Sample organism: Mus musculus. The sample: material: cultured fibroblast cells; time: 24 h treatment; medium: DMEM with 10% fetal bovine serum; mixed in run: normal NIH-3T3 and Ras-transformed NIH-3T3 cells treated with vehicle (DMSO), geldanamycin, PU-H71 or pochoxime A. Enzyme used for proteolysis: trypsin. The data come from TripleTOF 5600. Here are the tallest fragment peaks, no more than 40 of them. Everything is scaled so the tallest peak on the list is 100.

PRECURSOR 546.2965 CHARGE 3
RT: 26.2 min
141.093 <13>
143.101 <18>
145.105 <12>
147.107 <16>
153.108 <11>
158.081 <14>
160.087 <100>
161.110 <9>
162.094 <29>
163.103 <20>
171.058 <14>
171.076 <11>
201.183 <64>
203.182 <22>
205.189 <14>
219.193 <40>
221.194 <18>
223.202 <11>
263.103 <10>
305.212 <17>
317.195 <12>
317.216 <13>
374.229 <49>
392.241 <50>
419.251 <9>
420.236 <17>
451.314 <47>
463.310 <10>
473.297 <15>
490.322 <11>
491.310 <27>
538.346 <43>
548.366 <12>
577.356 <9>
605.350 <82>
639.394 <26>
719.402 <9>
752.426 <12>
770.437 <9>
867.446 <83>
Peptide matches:
1. (itraq8)-SVNFDMTSK(itraq8) (confidence 0.99)
Modified residues: an iTRAQ 8-plex tag on the N-terminus and an iTRAQ 8-plex tag on K9 | Molecular formula: C57[13C]14H117N17[15N]2O22S | Monoisotopic mass: 1635.8752 Da | Precursor mass error: -4.6 ppm | Bonds covered: 8 of 8 | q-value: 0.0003 | Source protein: Programmed cell death 6-interacting protein (Pdcd6ip, Q9WU78) | Precursor neutral mass: 1635.868 Da
Marked peaks:
141.093 <13> (n/a)
143.101 <18> (n/a)
145.105 <12> (n/a)
147.107 <16> (n/a)
153.108 <11> (n/a)
158.081 <14> (n/a)
160.087 <100> (n/a)
161.110 <9> (n/a)
162.094 <29> (n/a)
163.103 <20> (n/a)
171.058 <14> (n/a)
171.076 <11> (n/a)
201.183 <64> (n/a)
203.182 <22> (n/a)
205.189 <14> (n/a)
219.193 <40> (n/a)
221.194 <18> (n/a)
223.202 <11> (n/a)
263.103 <10> (int FD)
305.212 <17> (intact tag)
317.195 <12> (n/a)
317.216 <13> (n/a)
374.229 <49> (n/a)
392.241 <50> (b1)
419.251 <9> (n/a)
420.236 <17> (n/a)
451.314 <47> (y1)
463.310 <10> (a2)
473.297 <15> (b2-H2O)
490.322 <11> (n/a)
491.310 <27> (b2)
538.346 <43> (y2)
548.366 <12> (n/a)
577.356 <9> (a3)
605.350 <82> (b3)
639.394 <26> (y3)
719.402 <9> (n/a)
752.426 <12> (b4)
770.437 <9> (y4)
867.446 <83> (b5)